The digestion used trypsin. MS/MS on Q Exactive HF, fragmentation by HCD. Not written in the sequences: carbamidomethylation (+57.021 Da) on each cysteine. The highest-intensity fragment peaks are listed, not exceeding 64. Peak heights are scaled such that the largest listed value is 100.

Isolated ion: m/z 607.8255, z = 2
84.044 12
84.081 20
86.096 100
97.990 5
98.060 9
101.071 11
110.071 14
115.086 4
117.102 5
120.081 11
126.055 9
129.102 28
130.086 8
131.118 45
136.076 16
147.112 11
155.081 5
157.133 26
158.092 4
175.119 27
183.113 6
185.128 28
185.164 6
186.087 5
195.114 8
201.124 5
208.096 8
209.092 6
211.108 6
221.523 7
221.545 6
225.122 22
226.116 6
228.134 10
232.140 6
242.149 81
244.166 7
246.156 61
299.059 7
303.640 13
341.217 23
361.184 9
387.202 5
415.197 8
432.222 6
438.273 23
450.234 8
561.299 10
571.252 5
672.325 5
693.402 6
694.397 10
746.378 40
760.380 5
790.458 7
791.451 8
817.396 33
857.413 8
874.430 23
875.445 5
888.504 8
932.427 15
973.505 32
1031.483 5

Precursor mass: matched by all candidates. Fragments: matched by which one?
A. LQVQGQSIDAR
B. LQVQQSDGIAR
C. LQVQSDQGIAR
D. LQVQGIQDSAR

Selected: A, LQVQGQSIDAR.

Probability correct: 99%
Explained peaks: [(175.119, "y1 +R"), (246.156, "y2 +A"), (361.184, "y3 +D"), (561.299, "y5 +SI"), (746.378, "y7 +GQ"), (874.430, "y8 +Q"), (973.505, "y9 +V"), (242.149, "b2 +LQ"), (341.217, "b3 +V"), (158.092, "y1-NH3"), (672.325, "y6-NH3"), (857.413, "y8-NH3"), (225.122, "b2-NH3"), (183.113, "int. SI-H2O"), (186.087, "int. QG"), (201.124, "int. SI"), (228.134, "int. QV"), (84.044, "imm. Q-NH3"), (86.096, "imm. L/I"), (101.071, "imm. Q")]